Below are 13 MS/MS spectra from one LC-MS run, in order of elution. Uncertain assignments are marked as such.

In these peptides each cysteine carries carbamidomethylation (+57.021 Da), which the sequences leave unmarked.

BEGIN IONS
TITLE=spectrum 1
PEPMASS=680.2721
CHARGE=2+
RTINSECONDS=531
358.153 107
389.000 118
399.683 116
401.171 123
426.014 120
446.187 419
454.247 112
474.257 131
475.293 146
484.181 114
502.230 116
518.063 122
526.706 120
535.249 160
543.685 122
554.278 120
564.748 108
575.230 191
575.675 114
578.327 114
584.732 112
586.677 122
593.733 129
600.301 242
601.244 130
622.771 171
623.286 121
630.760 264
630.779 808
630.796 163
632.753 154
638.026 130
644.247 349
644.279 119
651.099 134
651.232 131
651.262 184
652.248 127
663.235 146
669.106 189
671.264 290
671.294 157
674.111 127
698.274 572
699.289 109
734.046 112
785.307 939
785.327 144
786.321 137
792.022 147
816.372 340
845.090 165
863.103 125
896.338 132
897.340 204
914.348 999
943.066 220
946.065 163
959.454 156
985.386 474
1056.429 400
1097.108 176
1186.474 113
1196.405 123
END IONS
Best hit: SSEAAESGS[Phospho]PETK
Est. probability: 95%
Chemical formula: C50H83N14O28P; Calculated monoisotopic mass: 1358.5239 Da; Precursor mass error: +4.2 ppm; Taxon: Homo sapiens; Measured neutral mass: 1358.530 Da
Identified fragments: 446.187 = b5, 474.257 = y4, 575.230 = b6, 600.301 = y6-H3PO4, 644.247 = b7-H2O, 671.264 = p-H2O(2+), 698.274 = y6, 785.307 = y7, 816.372 = y8-H3PO4, 896.338 = y8-H2O, 914.348 = y8, 985.386 = y9, 1056.429 = y10

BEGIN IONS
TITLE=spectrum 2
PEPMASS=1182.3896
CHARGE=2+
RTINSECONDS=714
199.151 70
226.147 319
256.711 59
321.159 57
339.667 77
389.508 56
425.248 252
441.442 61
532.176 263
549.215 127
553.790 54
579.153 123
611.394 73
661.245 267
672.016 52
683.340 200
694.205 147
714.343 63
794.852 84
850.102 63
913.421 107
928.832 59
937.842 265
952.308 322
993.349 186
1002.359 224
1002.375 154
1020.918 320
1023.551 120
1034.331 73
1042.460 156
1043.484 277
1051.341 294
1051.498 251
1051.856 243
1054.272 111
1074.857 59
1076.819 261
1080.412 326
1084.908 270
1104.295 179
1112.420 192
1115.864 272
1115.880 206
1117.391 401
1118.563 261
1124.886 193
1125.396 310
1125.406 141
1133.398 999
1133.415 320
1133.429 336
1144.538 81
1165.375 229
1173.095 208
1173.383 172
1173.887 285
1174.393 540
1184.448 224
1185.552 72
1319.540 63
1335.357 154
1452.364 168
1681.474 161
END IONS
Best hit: KPAQEETEETS[Phospho]S[Phospho]QES[Phospho]AEED
Est. probability: 30%
Also possible: KPAQEETEET[Phospho]SS[Phospho]QES[Phospho]AEED (25%); KPAQEETEET[Phospho]S[Phospho]SQES[Phospho]AEED (20%); KPAQEETEET[Phospho]S[Phospho]S[Phospho]QESAEED (5%)
Positional isomers that this scan does not fully resolve.
Taxon: Homo sapiens; Measured neutral mass: 2362.765 Da
Identified fragments (top candidate): 425.248 = b4, 532.176 = y5-H3PO4, 683.340 = b6, 913.421 = b8, 937.842 = b16-H3PO4(2+), 1002.359 = b17-H3PO4(2+), 1042.460 = b9, 1051.341 = b17(2+), 1054.272 = y8, 1115.864 = b18(2+), 1133.398 = p-H3PO4(2+), 1173.383 = p-H2O(2+), 1173.887 = p-NH3(2+), 1174.393 = p-NH3(2+) iso1

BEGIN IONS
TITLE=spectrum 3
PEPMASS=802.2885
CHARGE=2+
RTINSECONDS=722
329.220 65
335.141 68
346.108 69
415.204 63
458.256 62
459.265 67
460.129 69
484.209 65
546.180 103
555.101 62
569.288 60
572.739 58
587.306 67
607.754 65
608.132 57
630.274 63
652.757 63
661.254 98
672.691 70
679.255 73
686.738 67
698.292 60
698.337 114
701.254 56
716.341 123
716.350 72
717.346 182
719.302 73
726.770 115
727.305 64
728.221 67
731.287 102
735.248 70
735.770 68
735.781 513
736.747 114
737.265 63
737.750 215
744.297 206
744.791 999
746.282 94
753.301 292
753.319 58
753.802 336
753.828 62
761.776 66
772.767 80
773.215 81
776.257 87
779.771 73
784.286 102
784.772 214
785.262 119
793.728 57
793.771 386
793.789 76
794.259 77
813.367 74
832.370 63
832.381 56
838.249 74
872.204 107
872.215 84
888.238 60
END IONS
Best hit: IGISSEENDDNS[Phospho]DE
Est. probability: 60%
Measured neutral mass: 1602.562 Da
Identified fragments: 458.256 = b5, 569.288 = b6-H2O, 587.306 = b6, 698.337 = b7-H2O, 716.350 = b7, 753.301 = p-H3PO4(2+), 753.802 = p-H3PO4(2+) iso1, 793.771 = p-NH3(2+), 813.367 = b8-NH3, 888.238 = y7

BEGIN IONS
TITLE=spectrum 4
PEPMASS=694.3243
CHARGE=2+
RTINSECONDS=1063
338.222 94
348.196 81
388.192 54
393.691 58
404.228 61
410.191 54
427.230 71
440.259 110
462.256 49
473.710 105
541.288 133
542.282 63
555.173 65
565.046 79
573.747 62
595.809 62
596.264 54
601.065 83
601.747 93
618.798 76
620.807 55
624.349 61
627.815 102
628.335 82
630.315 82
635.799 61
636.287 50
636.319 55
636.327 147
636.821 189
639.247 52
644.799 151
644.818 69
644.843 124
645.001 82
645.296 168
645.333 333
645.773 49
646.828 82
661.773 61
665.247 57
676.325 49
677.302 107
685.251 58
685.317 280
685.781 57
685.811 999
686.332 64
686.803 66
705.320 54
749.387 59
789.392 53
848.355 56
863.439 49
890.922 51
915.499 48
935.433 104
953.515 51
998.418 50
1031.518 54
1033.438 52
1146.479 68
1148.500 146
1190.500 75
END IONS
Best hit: unknown
Measured neutral mass: 1386.634 Da

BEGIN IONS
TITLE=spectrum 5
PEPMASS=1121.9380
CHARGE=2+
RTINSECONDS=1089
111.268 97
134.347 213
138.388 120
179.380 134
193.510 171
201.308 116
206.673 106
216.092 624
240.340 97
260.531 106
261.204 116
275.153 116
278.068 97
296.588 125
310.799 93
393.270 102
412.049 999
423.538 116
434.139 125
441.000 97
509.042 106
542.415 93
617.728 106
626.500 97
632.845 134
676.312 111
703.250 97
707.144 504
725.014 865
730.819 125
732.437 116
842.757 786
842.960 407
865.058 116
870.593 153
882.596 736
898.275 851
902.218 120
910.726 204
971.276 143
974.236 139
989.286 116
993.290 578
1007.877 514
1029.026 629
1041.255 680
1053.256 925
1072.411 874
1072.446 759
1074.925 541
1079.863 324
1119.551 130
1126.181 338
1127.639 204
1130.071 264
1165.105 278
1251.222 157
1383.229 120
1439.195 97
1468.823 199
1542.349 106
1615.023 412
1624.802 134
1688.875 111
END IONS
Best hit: YFDEGRGS[Phospho]CPFGGNCFYK picked at isotope +2
Est. probability: 35%
Also possible: YFDEGRGSCPFGGNCFY[Phospho]K picked at isotope +2 (5%)
Positional isomers that this scan does not fully resolve.
Measured neutral mass: 2241.861 Da (M+2 peak)
Identified fragments (top candidate): 1072.446 = y9-NH3

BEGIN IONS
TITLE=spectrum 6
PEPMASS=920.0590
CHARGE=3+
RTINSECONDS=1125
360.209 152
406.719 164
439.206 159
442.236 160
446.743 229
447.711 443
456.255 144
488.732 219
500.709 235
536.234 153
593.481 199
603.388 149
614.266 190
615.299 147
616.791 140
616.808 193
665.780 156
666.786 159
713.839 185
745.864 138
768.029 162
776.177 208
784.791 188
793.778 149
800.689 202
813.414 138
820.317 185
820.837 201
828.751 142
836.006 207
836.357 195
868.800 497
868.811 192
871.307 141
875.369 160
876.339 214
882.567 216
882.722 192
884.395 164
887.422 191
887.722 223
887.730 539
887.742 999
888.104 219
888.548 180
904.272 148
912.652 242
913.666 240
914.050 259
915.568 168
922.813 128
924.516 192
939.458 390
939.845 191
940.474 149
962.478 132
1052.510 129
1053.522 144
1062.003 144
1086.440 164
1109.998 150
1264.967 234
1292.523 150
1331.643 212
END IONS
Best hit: TEEARPSPAPGPGT[Phospho]PTGT[Phospho]PTRTPS[Phospho]R
Est. probability: 30%
Also possible: TEEARPSPAPGPGT[Phospho]PTGT[Phospho]PTRT[Phospho]PSR (25%)
Positional isomers that this scan does not fully resolve.
Measured neutral mass: 2757.155 Da
Identified fragments (top candidate): 439.206 = y7-NH3(2+), 442.236 = y4-H3PO4, 447.711 = y7(2+), 615.299 = b13-H2O(2+), 616.791 = y11-H3PO4(2+), 665.780 = y11(2+), 784.791 = y13(2+), 914.050 = p-H2O(3+), 939.458 = b9, 1086.440 = y20(2+), 1109.998 = b21(2+), 1292.523 = b24(2+)

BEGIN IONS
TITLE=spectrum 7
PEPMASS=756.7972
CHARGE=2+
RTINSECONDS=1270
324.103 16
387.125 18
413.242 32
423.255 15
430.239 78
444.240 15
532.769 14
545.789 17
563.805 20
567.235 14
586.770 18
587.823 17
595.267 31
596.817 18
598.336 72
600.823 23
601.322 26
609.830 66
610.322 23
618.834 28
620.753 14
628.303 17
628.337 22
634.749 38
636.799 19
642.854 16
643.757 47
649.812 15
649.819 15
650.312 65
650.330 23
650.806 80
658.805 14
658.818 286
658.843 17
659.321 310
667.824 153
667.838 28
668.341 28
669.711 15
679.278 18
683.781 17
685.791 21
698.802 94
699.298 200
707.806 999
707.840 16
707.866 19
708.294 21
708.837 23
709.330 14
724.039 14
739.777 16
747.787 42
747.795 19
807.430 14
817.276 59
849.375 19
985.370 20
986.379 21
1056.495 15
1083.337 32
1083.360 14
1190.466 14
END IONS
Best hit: S[Phospho]RSRT[Phospho]S[Phospho]PAPWK
Est. probability: 30%
Also possible: S[Phospho]RS[Phospho]RTS[Phospho]PAPWK (15%); SRS[Phospho]RT[Phospho]S[Phospho]PAPWK (5%)
Positional isomers that this scan does not fully resolve.
Measured neutral mass: 1511.580 Da
Identified fragments (top candidate): 324.103 = b2, 430.239 = y3, 567.235 = b4, 598.336 = y5, 634.749 = b10-H3PO4(2+), 707.806 = p-H3PO4(2+), 747.787 = p-H2O(2+), 817.276 = b6-H3PO4, 985.370 = b8-H3PO4, 986.379 = b8-H3PO4 iso1, 1083.337 = b8

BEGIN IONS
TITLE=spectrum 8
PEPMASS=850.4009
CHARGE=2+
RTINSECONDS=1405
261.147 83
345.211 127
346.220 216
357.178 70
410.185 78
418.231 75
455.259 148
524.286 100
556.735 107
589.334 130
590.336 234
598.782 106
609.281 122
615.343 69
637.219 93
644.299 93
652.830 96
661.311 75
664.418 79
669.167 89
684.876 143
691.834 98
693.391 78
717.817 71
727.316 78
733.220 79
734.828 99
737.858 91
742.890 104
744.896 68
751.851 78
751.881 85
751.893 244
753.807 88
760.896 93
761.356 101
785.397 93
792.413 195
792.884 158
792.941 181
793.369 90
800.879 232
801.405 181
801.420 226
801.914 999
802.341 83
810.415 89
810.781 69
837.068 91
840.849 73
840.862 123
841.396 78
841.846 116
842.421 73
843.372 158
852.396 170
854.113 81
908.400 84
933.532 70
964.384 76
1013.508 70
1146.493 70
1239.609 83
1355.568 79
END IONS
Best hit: DTTQSKPVSS[Phospho]PFPTK
Est. probability: 55%
Also possible: DTTQSKPVS[Phospho]SPFPTK (15%)
Positional isomers that this scan does not fully resolve.
Measured neutral mass: 1698.787 Da
Identified fragments (top candidate): 345.211 = y3, 589.334 = y5, 661.311 = b6, 691.834 = y12(2+), 717.817 = b13-H2O(2+), 792.884 = y14(2+), 801.405 = p-H3PO4(2+), 841.396 = p-H2O(2+), 1355.568 = b12

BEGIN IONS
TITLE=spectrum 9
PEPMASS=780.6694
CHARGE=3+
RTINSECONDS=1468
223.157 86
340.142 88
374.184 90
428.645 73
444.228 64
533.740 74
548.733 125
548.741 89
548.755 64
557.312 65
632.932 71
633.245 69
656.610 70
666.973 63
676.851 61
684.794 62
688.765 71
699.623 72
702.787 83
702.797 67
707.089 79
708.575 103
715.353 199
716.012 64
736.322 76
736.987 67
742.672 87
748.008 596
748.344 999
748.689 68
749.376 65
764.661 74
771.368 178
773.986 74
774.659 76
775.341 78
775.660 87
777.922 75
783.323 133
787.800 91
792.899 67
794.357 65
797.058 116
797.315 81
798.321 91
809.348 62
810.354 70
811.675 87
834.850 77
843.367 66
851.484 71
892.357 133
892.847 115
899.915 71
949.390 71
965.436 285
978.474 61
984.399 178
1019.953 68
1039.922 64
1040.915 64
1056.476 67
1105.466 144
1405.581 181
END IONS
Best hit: MLQAIS[Phospho]PKQS[Phospho]PSSS[Phospho]PTRER
Est. probability: 40%
Also possible: MLQAIS[Phospho]PKQS[Phospho]PSS[Phospho]SPTRER (10%); MLQAIS[Phospho]PKQS[Phospho]PS[Phospho]SSPTRER (10%)
Positional isomers that this scan does not fully resolve.
Measured neutral mass: 2338.986 Da
Identified fragments (top candidate): 444.228 = b4, 548.741 = y9(2+), 557.312 = b5, 656.610 = y16(3+), 736.987 = y18(3+), 748.008 = p-H3PO4(3+), 748.344 = p-H3PO4(3+) iso1, 774.659 = p-H2O(3+), 843.367 = y14-H3PO4(2+), 851.484 = b8-H3PO4, 892.357 = y14(2+), 899.915 = y15-H3PO4(2+), 984.399 = y16(2+), 1039.922 = y17-NH3(2+)

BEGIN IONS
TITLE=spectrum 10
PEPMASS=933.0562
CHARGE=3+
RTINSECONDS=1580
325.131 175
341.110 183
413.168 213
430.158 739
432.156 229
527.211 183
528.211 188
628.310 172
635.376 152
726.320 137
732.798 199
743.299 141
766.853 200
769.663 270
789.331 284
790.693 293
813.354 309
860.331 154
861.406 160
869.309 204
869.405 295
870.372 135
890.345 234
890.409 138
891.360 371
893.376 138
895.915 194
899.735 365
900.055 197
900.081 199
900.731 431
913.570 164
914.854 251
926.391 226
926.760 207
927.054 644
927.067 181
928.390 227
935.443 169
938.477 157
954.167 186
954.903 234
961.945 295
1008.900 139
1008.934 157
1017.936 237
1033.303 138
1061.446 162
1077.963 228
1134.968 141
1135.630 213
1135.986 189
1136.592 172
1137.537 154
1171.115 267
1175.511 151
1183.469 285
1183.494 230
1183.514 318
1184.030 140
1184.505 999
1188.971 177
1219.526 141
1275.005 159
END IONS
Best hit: GEGDAPFSEPGTTSTQRPS[Phospho]S[Phospho]PETATK picked at isotope +2
Est. probability: 15%
Also possible: GEGDAPFSEPGTTS[Phospho]TQRPSS[Phospho]PETATK picked at isotope +2 (10%); GEGDAPFSEPGTTSTQRPSS[Phospho]PET[Phospho]ATK picked at isotope +2 (10%); GEGDAPFSEPGTTSTQRPSS[Phospho]PETAT[Phospho]K picked at isotope +2 (5%)
Positional isomers that this scan does not fully resolve.
Measured neutral mass: 2796.147 Da (M+2 peak)
Identified fragments (top candidate): 341.110 = b4-H2O, 430.158 = b5, 527.211 = b6, 528.211 = b6 iso1, 726.320 = y13-H3PO4(2+), 743.299 = b8-H2O, 813.354 = y7, 870.372 = y24(3+), 890.345 = b9, 899.735 = p-H3PO4(3+), 926.391 = p-H2O(3+), 1008.934 = y18-H2O(2+), 1017.936 = y18(2+), 1061.446 = y19(2+), 1134.968 = y20(2+), 1183.494 = y21(2+)

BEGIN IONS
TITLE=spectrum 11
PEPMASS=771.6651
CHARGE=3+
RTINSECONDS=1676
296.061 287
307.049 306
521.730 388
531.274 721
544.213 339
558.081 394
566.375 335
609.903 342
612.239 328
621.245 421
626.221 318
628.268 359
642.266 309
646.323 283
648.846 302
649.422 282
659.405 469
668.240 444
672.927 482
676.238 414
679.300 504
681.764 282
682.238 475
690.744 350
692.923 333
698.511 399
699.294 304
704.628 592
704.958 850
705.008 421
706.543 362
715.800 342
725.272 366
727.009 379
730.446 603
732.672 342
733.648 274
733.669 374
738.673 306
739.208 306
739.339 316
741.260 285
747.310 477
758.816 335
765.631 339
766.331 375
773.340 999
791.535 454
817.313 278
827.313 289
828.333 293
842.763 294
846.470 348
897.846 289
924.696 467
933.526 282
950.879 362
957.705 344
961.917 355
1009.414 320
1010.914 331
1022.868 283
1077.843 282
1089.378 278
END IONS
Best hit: TGSTSSKEDDY[Phospho]ESDAATIVQK picked at isotope +1
Est. probability: 40%
Measured neutral mass: 2311.973 Da (M+1 peak)
Identified fragments: 531.274 = y10(2+), 626.221 = b11(2+), 659.405 = y6, 690.744 = b12(2+), 730.446 = y7, 738.673 = p-H3PO4(3+), 758.816 = y13-H2O(2+)

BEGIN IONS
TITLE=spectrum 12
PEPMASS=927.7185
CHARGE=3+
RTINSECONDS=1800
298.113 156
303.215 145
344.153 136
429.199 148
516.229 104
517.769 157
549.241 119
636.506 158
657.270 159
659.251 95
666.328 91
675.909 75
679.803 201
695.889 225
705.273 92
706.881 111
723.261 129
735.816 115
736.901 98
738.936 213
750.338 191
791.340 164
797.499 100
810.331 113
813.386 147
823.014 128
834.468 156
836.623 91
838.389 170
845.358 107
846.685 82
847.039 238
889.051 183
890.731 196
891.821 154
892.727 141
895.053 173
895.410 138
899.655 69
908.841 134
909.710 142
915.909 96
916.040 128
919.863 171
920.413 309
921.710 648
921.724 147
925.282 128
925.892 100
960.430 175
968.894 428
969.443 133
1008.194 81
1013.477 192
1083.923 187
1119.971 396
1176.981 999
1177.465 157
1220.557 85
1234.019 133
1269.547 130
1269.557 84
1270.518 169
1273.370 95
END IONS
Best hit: none found
Measured neutral mass: 2780.134 Da

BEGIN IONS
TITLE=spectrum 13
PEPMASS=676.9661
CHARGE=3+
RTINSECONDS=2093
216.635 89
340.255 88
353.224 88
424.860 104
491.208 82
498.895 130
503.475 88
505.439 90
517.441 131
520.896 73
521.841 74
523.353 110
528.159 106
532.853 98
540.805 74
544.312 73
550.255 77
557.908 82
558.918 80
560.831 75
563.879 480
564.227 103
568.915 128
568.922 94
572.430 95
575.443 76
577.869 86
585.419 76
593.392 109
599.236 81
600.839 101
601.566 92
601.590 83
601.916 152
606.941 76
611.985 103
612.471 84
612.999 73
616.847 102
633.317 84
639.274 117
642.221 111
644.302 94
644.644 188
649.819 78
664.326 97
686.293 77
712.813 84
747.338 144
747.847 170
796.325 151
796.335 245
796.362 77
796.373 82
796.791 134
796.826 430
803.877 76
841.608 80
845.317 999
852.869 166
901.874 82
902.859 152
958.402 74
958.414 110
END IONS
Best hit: ILIPS[Phospho]DIESS[Phospho]KS[Phospho]STRR
Est. probability: 15%
Also possible: ILIPS[Phospho]DIESS[Phospho]KSS[Phospho]TRR (15%); ILIPS[Phospho]DIESSKS[Phospho]S[Phospho]TRR (10%); ILIPS[Phospho]DIES[Phospho]SKS[Phospho]STRR (10%)
Positional isomers that this scan does not fully resolve.
Measured neutral mass: 2027.876 Da
Identified fragments (top candidate): 216.635 = y3(2+), 340.255 = b3, 491.208 = y7(2+), 550.255 = y9-H3PO4(2+), 563.879 = y13(3+), 599.236 = y9(2+), 639.274 = y15(3+), 644.302 = p-H3PO4(3+), 686.293 = y5, 796.325 = y13-H3PO4(2+), 796.373 = y6-H2O, 796.791 = y12(2+), 845.317 = y13(2+), 852.869 = y14-H3PO4(2+), 901.874 = y14(2+), 958.402 = y15(2+)

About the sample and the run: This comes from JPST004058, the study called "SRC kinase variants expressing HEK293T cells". Sample from Homo sapiens. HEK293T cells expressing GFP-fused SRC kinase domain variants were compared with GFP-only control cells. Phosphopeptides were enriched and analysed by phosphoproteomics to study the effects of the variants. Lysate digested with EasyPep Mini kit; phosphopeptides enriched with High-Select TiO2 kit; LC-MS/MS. Recorded for this sample: strain: HEK293T; material: cell lysate; extract: TiO2 phosphopeptide enrichment. Proteins were digested with trypsin.